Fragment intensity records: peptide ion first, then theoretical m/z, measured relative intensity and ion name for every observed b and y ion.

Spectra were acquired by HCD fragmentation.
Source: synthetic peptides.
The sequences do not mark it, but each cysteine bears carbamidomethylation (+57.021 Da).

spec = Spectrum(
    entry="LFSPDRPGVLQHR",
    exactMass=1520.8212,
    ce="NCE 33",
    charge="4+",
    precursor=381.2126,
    msms=[(175.119,30,"y1"),(261.160,9,"b2"),(277.164,5,"y4++"),(312.178,17,"y2"),(348.192,2,"b3"),(392.220,42,"y10+++"),(403.735,2,"y7++"),(421.230,5,"y11+++"),(440.236,23,"y3"),(445.245,6,"b4"),(481.786,24,"y8++"),(539.299,39,"y9++"),(553.320,12,"y4"),(587.826,100,"y10++"),(631.342,25,"y11++"),(806.463,10,"y7")]
)

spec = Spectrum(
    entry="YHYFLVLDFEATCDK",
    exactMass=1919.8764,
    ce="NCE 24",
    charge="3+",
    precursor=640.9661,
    msms=[(147.113,7,"y1"),(262.140,3,"y2"),(301.130,9,"b2"),(362.153,2,"y6++"),(412.211,5,"b6++"),(422.170,12,"y3"),(435.687,18,"y7++"),(464.193,6,"b3"),(468.753,2,"b7++"),(523.218,34,"y4"),(526.266,10,"b8++"),(549.742,8,"y9++"),(594.255,80,"y5"),(599.800,3,"b9++"),(611.261,9,"b4"),(664.322,5,"b10++"),(723.298,62,"y6"),(724.345,55,"b5"),(823.414,100,"b6"),(870.366,43,"y7"),(936.498,21,"b7"),(985.393,57,"y8"),(1051.525,46,"b8"),(1098.477,15,"y9"),(1198.593,7,"b9")]
)

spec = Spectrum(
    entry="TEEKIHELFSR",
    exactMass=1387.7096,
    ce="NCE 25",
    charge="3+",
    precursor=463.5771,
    msms=[(175.119,7,"y1"),(231.098,31,"b2"),(262.151,6,"y2"),(369.693,9,"b6++"),(394.706,11,"y6++"),(409.219,17,"y3"),(434.214,15,"b7++"),(451.248,10,"y7++"),(490.756,7,"b8++"),(515.296,11,"y8++"),(522.303,24,"y4"),(579.817,100,"y9++"),(644.338,36,"y10++"),(651.346,19,"y5"),(738.378,6,"b6"),(788.405,9,"y6")]
)